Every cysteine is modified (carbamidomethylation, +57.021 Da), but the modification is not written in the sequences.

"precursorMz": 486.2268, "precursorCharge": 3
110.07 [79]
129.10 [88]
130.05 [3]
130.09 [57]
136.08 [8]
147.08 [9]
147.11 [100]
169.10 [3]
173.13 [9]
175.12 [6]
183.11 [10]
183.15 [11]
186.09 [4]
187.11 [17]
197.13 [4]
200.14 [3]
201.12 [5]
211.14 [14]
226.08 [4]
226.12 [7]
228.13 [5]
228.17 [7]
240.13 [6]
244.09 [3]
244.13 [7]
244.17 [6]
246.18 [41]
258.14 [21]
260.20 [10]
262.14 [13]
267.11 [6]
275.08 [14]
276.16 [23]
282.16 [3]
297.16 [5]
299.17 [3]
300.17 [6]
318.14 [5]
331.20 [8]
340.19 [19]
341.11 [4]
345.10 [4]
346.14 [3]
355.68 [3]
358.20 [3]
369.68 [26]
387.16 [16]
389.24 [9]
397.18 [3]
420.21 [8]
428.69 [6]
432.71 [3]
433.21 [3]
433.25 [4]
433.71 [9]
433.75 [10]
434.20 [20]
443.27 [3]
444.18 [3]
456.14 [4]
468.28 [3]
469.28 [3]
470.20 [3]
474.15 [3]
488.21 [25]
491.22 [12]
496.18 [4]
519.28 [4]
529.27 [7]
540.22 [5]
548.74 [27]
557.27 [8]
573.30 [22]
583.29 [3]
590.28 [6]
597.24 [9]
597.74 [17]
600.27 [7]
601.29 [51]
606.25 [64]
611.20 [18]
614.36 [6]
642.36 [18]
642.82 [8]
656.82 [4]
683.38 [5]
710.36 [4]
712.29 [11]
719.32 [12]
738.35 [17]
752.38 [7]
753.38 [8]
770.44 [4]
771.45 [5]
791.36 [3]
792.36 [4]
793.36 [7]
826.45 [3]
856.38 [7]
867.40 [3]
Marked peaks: imm H at 110.07, y1-H2O at 129.10, y1-NH3 at 130.09, y1 at 147.11, int. EN-H2O at 226.08, y2-H2O at 228.17, int. EN at 244.09, y2 at 246.18, int. HE at 267.11, int. NDD at 345.10, b6 2+ at 369.68, b3 at 387.16, y7 2+ at 428.69, b7 2+ at 434.20, b4-H2O at 470.20, int. ENDD at 474.15, b4 at 488.21, b8 2+ at 491.22, int. HEND at 496.18, b9-NH3 2+ at 540.22, b9 2+ at 548.74, a5 at 573.30, b5-H2O at 583.29, y5 at 590.28, b10-H2O 2+ at 597.24, b10-NH3 2+ at 597.74, b5 at 601.29, b10 2+ at 606.25, a6 at 710.36, y6 at 719.32, b6 at 738.35, y7 at 856.38, b7 at 867.40
Ranking:
1. RDDTIHENDDVK, high
Mods: none | Precursor mass error: -0.3 ppm | Bonds covered: 9 of 11 | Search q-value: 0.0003 | Order not shown by the fragments: R1-D3

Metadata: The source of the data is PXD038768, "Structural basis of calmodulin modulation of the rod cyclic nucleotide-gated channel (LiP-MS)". Sample species: Bos taurus. Sample details: material: rod outer segment membranes. Digestion enzyme: trypsin. Data were collected with HCD fragmentation on Orbitrap Exploris 480.